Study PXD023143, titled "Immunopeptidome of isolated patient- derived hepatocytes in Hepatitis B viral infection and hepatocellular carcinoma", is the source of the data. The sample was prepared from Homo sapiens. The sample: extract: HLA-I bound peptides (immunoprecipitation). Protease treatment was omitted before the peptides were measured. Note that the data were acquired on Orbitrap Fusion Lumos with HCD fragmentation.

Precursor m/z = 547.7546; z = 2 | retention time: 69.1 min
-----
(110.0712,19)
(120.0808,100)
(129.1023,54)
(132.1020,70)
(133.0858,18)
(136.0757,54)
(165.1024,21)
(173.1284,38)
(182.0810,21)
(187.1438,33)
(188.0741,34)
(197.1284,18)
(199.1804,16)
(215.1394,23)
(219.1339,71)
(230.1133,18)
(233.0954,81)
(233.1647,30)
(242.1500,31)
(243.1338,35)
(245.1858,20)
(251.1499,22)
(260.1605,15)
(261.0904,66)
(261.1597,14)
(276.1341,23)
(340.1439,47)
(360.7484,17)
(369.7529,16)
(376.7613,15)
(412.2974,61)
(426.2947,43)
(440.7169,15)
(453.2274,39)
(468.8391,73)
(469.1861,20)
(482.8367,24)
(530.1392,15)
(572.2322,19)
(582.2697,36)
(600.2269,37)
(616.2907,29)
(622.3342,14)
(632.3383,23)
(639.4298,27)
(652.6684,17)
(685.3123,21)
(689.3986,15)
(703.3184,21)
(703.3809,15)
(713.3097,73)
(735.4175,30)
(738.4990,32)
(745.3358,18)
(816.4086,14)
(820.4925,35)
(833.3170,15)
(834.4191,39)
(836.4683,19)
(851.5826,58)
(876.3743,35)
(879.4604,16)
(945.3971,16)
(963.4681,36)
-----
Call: MEMAHLYSL
Posterior probability: 99%
PTMs: none | Elemental formula: C48H75N11O14S2 | Calculated monoisotopic mass: 1093.4936 Da | Bonds covered: 8 of 8 | From protein: Mitochondrial import receptor subunit TOM70 (TOMM70, O94826) | Position in protein: 579-587 | Precursor neutral mass: 1093.495 Da | Stretches of unproven order: none
Ion assignments: immonium H at 110.07, y1 at 132.10, immonium Y at 136.08, y2 at 219.13, a2 at 233.10, b2 at 261.09, MAH internal at 340.14, MAHL internal at 453.23, EMAH internal at 469.19, a5 at 572.23, b5 at 600.23, y5 at 632.34, a6 at 685.31, y6 at 703.38, b6 at 713.31, y7-H2O at 816.41, y7 at 834.42, b7 at 876.37, b8-H2O at 945.40, y8 at 963.47
Apparently also in the isolation window: FQKAFLTQL [z=2] - y2 at 260.16, b2 at 276.13, b5 at 622.33, b6 at 735.42, y7 at 820.49, b7 at 836.47